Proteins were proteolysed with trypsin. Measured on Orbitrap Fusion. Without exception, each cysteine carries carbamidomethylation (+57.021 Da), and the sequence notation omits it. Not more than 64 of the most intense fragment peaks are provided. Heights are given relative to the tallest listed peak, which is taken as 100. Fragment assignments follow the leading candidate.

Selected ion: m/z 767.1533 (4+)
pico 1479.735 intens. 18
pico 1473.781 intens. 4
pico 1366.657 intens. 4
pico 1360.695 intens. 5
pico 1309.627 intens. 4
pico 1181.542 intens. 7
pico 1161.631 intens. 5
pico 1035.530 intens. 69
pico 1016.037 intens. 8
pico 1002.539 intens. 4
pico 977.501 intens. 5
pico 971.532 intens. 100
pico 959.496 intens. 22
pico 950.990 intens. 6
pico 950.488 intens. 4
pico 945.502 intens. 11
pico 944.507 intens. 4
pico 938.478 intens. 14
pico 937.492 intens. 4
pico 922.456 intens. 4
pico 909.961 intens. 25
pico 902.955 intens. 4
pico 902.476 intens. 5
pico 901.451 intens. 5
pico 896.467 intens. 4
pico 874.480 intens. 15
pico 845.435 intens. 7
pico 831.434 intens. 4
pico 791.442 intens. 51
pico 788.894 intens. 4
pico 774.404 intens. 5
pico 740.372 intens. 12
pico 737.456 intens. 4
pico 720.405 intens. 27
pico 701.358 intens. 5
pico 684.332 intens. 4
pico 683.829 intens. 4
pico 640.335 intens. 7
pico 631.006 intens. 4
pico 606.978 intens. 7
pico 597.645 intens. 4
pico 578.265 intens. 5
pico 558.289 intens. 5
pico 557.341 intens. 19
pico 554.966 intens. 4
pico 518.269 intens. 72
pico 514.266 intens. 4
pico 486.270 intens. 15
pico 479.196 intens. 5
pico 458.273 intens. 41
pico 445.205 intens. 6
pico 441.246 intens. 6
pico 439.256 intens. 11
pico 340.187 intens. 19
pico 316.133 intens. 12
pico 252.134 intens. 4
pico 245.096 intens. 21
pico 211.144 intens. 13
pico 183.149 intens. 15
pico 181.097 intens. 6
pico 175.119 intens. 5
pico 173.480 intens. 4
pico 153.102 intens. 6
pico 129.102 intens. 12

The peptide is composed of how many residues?
Its length is 27 residues.

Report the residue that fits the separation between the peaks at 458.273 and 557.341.
The distance between the peaks is 99.068, which fits the residue mass of valine (V), 99.068.

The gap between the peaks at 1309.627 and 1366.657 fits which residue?
With a residue mass of 57.021, glycine (G) matches the gap of 57.030.

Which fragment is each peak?
m/z 175.12: y_1
m/z 458.27: y_4
m/z 557.34: y_5
m/z 720.41: y_6
m/z 791.44: y_7
m/z 938.48: y_8
m/z 1035.53: y_9
m/z 518.27: y_9++
m/z 445.21: b_4
m/z 558.29: b_5
m/z 1181.54: b_10
m/z 1309.63: b_11
m/z 1366.66: b_12
m/z 683.83: b_12++
m/z 1479.74: b_13
m/z 740.37: b_13++
m/z 788.89: b_14++
m/z 845.44: b_15++
m/z 909.96: b_16++
m/z 606.98: b_16+++
m/z 959.50: b_17++
m/z 1016.04: b_18++
m/z 441.25: y_4-NH3
m/z 874.48: y_8-CH4SO
m/z 971.53: y_9-CH4SO
m/z 486.27: y_9-CH4SO++
m/z 901.45: b_16-NH3++
m/z 950.49: b_17-H2O++
m/z 950.99: b_17-NH3++
m/z 183.15: int IP-CO
m/z 211.14: int IP
m/z 245.10: int PM[Oxidation]
m/z 316.13: int PM[Oxidation]A
m/z 340.19: int PIE
m/z 439.26: int PIEV
m/z 479.20: int PM[Oxidation]AY
m/z 578.27: int PM[Oxidation]AYV
m/z 684.33: b_12++ 13C

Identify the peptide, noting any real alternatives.
1) DSKNLGDQWHKGIPIEVIPM[Oxidation]AYVPVSR, 99%

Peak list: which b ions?
b4, b5, b10, b11, b12, b13, b14, b15, b16, b17 and b18.

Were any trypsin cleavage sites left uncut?
Missed cleavage count: 2; located after K3 and K11.

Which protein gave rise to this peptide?
Ribose-5-phosphate isomerase (RPIA, P49247), residues 201 to 227.

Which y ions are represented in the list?
y1, y4, y5, y6, y7, y8 and y9.